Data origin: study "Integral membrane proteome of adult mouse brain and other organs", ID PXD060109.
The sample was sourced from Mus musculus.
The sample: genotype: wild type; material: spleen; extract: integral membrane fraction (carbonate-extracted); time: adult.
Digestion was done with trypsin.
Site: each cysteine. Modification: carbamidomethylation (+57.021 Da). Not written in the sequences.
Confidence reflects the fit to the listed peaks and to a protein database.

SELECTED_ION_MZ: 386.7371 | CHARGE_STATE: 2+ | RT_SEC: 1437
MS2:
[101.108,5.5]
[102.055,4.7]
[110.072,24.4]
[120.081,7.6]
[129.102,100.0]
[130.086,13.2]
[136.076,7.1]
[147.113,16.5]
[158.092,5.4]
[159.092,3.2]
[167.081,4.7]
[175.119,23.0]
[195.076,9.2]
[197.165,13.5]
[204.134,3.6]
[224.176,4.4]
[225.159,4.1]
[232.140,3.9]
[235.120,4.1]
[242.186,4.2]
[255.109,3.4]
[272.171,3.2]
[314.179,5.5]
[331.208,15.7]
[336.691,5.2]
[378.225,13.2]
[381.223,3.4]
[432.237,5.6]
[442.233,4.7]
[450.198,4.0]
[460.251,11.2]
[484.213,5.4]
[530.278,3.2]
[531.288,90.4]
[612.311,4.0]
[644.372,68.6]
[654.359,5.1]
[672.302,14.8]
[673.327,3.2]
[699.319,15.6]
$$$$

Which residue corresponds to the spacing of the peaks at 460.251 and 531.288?
The gap comes to 71.037. The residue that fits is alanine (A), residue mass 71.037.

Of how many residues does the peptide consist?
Length: 7 residues.

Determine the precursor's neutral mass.
Taking the proton mass 1.00728 off the m/z and then multiplying by 2 gives 771.460 Da.

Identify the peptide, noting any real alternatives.
KLAEVGR, 99%

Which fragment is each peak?
y5 at 531.29; y6 at 644.37; y1 at 175.12; y3 at 331.21; precursor-NH3++ at 378.23; y4 at 460.25; a1 at 101.11; y3-NH3 at 314.18; y1-NH3 at 158.09; E immonium at 102.06; b2-H2O at 224.18; b2 at 242.19; b2-NH3 at 225.16; y2 at 232.14

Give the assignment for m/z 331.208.
That peak, m/z 331.208, is y3: the last 3 residues (VGR), charge 1+.

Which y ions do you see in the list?
y1, y2, y3, y4, y5 and y6.

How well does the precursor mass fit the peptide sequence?
The computed m/z is 386.7374; the error is therefore -0.8 ppm.

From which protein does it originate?
Integrin alpha-IIb (Itga2b, Q9QUM0), residues 351 to 357; it is shared, with other genes numbering 1.